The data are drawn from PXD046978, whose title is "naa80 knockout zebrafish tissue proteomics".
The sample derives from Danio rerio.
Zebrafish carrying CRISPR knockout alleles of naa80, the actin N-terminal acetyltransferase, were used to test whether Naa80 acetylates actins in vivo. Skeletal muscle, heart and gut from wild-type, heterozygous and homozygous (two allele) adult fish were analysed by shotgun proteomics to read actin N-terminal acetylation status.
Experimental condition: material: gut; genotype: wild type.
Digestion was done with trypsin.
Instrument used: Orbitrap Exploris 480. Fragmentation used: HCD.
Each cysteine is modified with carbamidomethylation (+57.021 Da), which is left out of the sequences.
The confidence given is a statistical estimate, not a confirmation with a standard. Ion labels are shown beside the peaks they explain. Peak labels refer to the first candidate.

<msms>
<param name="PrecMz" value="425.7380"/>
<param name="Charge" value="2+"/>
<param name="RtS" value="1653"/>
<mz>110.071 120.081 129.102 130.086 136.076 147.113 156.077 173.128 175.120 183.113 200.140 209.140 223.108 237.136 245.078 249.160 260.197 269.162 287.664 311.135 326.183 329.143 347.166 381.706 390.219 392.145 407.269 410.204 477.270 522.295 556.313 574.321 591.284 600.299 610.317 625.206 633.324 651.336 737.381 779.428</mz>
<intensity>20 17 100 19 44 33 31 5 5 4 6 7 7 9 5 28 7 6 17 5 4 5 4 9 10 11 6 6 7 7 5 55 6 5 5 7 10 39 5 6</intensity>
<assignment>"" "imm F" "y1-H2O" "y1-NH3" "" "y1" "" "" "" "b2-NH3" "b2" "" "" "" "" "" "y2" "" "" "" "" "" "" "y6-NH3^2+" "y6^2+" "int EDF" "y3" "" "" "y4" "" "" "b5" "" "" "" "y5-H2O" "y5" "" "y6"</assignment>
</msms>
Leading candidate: AKEDFLK
Reliability: 0.90
Molecular formula: C39H63N9O12
Monoisotopic mass: 849.4596 Da
Observed mass: 849.461 Da
Order not fixed by the main ion series: none